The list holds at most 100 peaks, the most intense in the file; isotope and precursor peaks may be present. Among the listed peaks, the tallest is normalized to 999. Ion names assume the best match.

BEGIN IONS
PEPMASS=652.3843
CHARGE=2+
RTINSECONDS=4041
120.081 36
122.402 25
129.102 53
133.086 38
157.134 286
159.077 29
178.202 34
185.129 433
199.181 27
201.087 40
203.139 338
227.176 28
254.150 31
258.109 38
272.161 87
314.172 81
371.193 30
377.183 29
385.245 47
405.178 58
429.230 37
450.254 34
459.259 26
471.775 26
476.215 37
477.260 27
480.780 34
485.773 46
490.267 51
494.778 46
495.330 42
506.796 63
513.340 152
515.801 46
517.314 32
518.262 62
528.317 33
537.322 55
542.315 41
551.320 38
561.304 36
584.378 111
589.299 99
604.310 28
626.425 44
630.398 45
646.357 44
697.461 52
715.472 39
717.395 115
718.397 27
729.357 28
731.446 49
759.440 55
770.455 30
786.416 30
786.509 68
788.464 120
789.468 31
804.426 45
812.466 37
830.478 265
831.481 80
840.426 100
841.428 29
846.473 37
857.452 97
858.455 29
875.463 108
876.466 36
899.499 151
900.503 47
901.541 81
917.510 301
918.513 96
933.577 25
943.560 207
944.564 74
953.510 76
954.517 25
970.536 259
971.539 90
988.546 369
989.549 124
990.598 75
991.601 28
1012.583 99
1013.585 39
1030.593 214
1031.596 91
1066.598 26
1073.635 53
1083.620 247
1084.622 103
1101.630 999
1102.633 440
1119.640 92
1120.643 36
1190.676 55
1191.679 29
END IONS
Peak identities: 203.14 [y2+ +IA]; 715.47 [y7+]; 786.51 [y8+ +A]; 933.58 [y9+ +F]; 990.60 [y10+ +G]; 1119.64 [y11+ +E]; 1190.68 [y12+ +A]; 185.13 [b2+ +IA]; 314.17 [b3+ +E]; 371.19 [b4+ +G]; 518.26 [b5+ +F]; 589.30 [b6+ +A]; 717.40 [b7+ +K]; 830.48 [b8+ +I]; 943.56 [b9+ +I]; 1030.59 [b10+ +S]; 515.80 [b10++]; 1101.63 [b11+ +A]; 551.32 [b11++]; 697.46 [y7-H2O+]; 385.25 [y8-NH3++]; 812.47 [b8-H2O+]; 1012.58 [b10-H2O+]; 506.80 [b10-H2O++]; 1083.62 [b11-H2O+]; 542.32 [b11-H2O++]; 157.13 [a2+]; 490.27 [a5+]; 561.30 [a6+]; 1073.64 [a11+]; 159.08 [int(SA)]; 199.18 [int(II-CO)]; 201.09 [int(AE)]; 227.18 [int(II)]; 254.15 [int(ISA-H2O)]; 258.11 [int(AEG)]; 272.16 [int(ISA)]; 405.18 [int(AEGF)]; 120.08 [imm(F)]; 718.40 [b7+ iso1]; 831.48 [b8+ iso1]; 944.56 [b9+ iso1]; 991.60 [y10+ iso1]; 1013.59 [b10-H2O+ iso1]; 1031.60 [b10+ iso1]; 1084.62 [b11-H2O+ iso1]; 1102.63 [b11+ iso1]; 1120.64 [y11+ iso1]; 1191.68 [y12+ iso1]
Top candidate: IAEGFAKIISAIA [high]
Molecular formula: C61H102N14O17
Monoisotopic mass: 1302.7547 Da
Error: -0.5 ppm
Intensity explained: 61%
Bond coverage: 11 of 12
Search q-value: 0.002
Protein match: Uncharacterized protein (LOC112291799, A0A2K1JIX3)
Species: Physcomitrium patens

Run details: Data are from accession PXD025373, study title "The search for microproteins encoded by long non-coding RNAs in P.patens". Sampled organism(s): Physcomitrium patens. Endogenous peptide extraction as described previously; LC-MS/MS on a Q Exactive HF. Conditions of this sample: material: gametophore; extract: endogenous peptides. Data were acquired on peptides that had not been treated with a protease. How were the spectra acquired? On Q Exactive HF, using HCD.